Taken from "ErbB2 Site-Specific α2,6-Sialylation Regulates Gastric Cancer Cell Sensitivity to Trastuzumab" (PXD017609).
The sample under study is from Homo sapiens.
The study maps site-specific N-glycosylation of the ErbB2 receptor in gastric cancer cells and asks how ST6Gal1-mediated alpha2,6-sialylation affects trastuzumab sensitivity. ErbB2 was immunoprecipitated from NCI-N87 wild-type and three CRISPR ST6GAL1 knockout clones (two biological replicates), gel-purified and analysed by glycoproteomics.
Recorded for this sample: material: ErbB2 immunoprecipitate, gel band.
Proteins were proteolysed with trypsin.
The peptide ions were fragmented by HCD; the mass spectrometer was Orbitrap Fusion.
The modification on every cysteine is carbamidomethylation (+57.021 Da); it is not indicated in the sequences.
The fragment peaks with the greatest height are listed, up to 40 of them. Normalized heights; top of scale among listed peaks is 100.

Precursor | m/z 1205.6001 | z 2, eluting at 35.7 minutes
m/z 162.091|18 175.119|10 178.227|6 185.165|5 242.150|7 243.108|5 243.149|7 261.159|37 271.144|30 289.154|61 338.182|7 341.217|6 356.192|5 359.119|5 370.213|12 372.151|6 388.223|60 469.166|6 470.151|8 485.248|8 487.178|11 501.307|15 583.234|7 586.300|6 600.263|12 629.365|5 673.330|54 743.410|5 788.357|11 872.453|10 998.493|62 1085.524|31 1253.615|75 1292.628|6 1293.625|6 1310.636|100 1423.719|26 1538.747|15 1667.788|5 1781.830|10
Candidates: {"[Acetyl]-FVVIQNEDLGPASPLDSTFYR": "85%"}
Formula: C110H164N26O35 | Monoisotopic mass: 2409.1852 Da | Mass error: +0.2 ppm | Backbone bonds with an ion: 17 of 20 | Taxon: Homo sapiens | Order not shown by the fragments: F1-V2, P11-A12, P14-L15
Fragment assignments: 175.119 -> y1 | 338.182 -> y2 | 485.248 -> y3 | 586.300 -> y4 | 673.330 -> y5 | 788.357 -> y6 | 998.493 -> y8 | 1085.524 -> y9 | 1253.615 -> y11 | 1310.636 -> y12 | 1423.719 -> y13 | 1538.747 -> y14 | 1667.788 -> y15 | 1781.830 -> y16 | 289.154 -> b2 | 388.223 -> b3 | 501.307 -> b4 | 629.365 -> b5 | 743.410 -> b6 | 872.453 -> b7 | 1292.628 -> y12-H2O | 271.144 -> b2-H2O | 370.213 -> b3-H2O | 162.091 -> a1 | 261.159 -> a2 | 242.150 -> internal IQ | 243.108 -> internal QN | 341.217 -> internal VIQ | 356.192 -> internal IQN | 359.119 -> internal NED | 372.151 -> internal QNE | 487.178 -> internal QNED | 1293.625 -> y12-H2O isotope